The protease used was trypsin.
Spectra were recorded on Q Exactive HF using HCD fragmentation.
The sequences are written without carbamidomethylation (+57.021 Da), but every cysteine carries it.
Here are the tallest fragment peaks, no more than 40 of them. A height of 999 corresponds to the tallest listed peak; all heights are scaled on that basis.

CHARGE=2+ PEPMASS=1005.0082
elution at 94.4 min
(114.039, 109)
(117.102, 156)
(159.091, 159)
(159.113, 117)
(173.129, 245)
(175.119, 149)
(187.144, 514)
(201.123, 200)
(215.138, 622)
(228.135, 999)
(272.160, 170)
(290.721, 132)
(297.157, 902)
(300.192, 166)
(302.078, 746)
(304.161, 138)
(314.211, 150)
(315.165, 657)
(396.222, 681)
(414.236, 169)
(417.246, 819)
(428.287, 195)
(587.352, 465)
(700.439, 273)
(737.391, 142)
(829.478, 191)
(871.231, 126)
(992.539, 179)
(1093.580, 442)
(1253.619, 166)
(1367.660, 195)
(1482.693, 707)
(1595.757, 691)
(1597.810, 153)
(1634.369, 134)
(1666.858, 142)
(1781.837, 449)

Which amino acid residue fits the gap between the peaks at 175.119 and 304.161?
Gap of 129.042 observed, consistent with residue mass 129.043 for glutamate (E).

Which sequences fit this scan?
#1 VQSVIDNCTYELGILER | 0.99

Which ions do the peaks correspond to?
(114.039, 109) ?
(117.102, 156) ?
(159.091, 159) ?
(159.113, 117) ?
(173.129, 245) ?
(175.119, 149) y1
(187.144, 514) ?
(201.123, 200) ?
(215.138, 622) ?
(228.135, 999) b2
(272.160, 170) ?
(290.721, 132) ?
(297.157, 902) b3-H2O
(300.192, 166) internal-SVI
(302.078, 746) ?
(304.161, 138) y2
(314.211, 150) ?
(315.165, 657) b3
(396.222, 681) b4-H2O
(414.236, 169) b4
(417.246, 819) y3
(428.287, 195) ?
(587.352, 465) y5
(700.439, 273) y6
(737.391, 142) ?
(829.478, 191) y7
(871.231, 126) ?
(992.539, 179) y8
(1093.580, 442) y9
(1253.619, 166) y10
(1367.660, 195) y11
(1482.693, 707) y12
(1595.757, 691) y13
(1597.810, 153) ?
(1634.369, 134) ?
(1666.858, 142) ?
(1781.837, 449) ?

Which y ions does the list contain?
y1, y2, y3, y5, y6, y7, y8, y9, y10, y11, y12 and y13.

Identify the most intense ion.
That's b2 at m/z 228.135, in other words the first 2 residues (VQ), charge 1+.

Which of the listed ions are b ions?
b2, b3 and b4.

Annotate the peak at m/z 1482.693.
At m/z 1482.693: y12, corresponding to the last 12 residues (DNCTYELGILER), charge 1+.